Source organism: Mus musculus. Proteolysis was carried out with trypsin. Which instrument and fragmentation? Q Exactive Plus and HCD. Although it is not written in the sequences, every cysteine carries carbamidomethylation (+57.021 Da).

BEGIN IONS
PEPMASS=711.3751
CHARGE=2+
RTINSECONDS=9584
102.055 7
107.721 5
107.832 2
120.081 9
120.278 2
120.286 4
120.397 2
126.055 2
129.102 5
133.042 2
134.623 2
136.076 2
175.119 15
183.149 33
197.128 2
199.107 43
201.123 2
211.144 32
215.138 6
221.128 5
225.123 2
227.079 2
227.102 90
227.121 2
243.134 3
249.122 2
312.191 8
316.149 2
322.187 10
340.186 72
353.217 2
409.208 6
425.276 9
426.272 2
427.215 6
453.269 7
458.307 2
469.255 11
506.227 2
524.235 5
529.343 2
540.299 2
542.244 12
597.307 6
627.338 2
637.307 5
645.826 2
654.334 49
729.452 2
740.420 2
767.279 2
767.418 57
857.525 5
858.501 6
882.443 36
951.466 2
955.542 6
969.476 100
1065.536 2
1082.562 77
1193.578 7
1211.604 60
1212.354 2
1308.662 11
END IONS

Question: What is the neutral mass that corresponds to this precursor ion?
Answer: Take the m/z, subtract 1.00728, multiply what remains by 2, and you get 1420.736 Da.

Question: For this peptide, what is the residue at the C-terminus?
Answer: That is arginine (R).

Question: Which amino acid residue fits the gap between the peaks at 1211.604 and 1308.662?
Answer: It works out to 97.058, which fits proline (P) (residue mass 97.053).

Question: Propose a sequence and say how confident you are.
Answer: LPELSDLGQFFR (almost certain, 99%)

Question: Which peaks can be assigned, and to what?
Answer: 102.055 -> E immonium, 120.081 -> F immonium, 175.119 -> y1, 183.149 -> a2, 199.107 -> internal-PE-CO, 201.123 -> internal-LS, 211.144 -> b2, 215.138 -> internal-EL-CO, 225.123 -> internal-EL-H2O, 227.102 -> internal-PE, 243.134 -> internal-EL, 312.191 -> a3, 316.149 -> internal-LSD, 322.187 -> y2, 340.186 -> b3, 425.276 -> a4, 427.215 -> internal-PELS, 453.269 -> b4, 469.255 -> y3, 540.299 -> b5, 542.244 -> internal-PELSD, 645.826 -> y11-H2O^2, 654.334 -> y5, 767.418 -> y6, 882.443 -> y7, 951.466 -> y8-H2O, 969.476 -> y8, 1065.536 -> y9-NH3, 1082.562 -> y9, 1211.604 -> y10, 1308.662 -> y11

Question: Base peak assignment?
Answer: Ion: y8. m/z: 969.476. Corresponds to the last 8 residues (SDLGQFFR), charge 1+.

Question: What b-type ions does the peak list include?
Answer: b2, b3, b4 and b5.

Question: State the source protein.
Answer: Long-chain-fatty-acid--CoA ligase 6 (Acsl6, Q91WC3), residues 12 to 23.